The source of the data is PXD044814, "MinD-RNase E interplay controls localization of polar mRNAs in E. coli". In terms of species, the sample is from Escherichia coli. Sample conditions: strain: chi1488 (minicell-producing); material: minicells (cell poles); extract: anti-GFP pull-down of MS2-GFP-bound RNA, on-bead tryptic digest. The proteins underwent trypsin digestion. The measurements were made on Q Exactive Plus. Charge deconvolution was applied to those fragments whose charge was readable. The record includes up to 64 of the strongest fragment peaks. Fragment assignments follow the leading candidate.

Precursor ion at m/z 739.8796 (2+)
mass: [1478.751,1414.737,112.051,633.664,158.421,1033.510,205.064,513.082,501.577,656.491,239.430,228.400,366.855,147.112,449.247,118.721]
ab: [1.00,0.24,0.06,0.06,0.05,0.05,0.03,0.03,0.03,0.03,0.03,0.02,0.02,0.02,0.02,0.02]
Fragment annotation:
147.11 y1
1033.51 y10
205.06 b2
1478.75 prec
ID: GM[Oxidation]LKGQESEVTGVK, about even, 60%
Measured neutral mass: 1477.745 Da